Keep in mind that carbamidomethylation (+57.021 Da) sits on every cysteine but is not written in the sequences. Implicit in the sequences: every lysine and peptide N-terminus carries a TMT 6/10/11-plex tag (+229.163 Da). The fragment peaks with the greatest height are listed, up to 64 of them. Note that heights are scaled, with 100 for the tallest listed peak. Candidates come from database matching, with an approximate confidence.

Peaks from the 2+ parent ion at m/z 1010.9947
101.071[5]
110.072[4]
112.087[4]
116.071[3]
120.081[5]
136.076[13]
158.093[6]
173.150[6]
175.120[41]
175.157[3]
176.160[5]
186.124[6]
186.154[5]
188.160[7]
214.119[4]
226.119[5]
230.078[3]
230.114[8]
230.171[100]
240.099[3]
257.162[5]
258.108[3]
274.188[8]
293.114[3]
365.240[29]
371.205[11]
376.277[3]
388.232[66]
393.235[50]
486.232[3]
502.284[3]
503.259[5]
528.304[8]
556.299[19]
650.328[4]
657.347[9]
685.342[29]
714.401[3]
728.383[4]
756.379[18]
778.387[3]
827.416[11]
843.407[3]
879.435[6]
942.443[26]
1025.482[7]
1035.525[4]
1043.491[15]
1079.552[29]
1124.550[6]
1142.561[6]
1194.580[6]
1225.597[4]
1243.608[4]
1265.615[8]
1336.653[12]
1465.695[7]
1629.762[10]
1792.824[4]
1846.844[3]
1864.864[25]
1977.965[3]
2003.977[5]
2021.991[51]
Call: YYEAADTVTQFDNVR (near certain, 99%)
Modified residues: only the fixed ones
Calculated mass: 2019.9741 Da
Precursor mass error: +0.4 ppm
Share of listed intensity explained: 79%
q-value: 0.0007
Stretches of unproven order: none
Peak identities: 101.071 Imm-Q | 112.087 Imm-R-NH3 | 120.081 Imm-F | 136.076 Imm-Y | 158.093 y1-NH3 | 175.120 y1 | 186.124 internal NV-CO | 214.119 internal NV | 230.078 internal DN | 230.114 internal TQ | 230.171 tag ion | 257.162 y2-NH3 | 258.108 internal AAD | 274.188 y2 | 293.114 internal YE | 365.240 a1 | 371.205 y3-NH3 | 388.232 y3 | 393.235 b1 | 486.232 y4-NH3 | 503.259 y4 | 528.304 a2 | 556.299 b2 | 650.328 y5 | 657.347 a3 | 685.342 b3 | 728.383 a4 | 756.379 b4 | 778.387 y6 | 827.416 b5 | 879.435 y7 | 942.443 b6 | 1025.482 b7-H2O | 1043.491 b7 | 1079.552 y9 | 1124.550 b8-H2O | 1142.561 b8 | 1194.580 y10 | 1225.597 b9-H2O | 1243.608 b9 | 1265.615 y11 | 1336.653 y12 | 1465.695 y13

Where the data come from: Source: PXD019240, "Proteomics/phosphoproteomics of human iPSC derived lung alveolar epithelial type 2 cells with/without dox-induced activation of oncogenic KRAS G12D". Sample: Homo sapiens. Sample conditions: strain: iPSC line with NKX2-1 GFP and SFTPC tdTomato reporters; material: iPSC-derived alveolar epithelial type 2 cells; genotype: doxycycline-inducible KRAS G12D in AAVS1; extract: whole proteome; tmt mix: doxycycline vs vehicle. Protein digestion was performed with trypsin. What were the spectra measured on? Q Exactive HF-X. Fragments with a clear isotope pattern were recalculated as singly charged ions.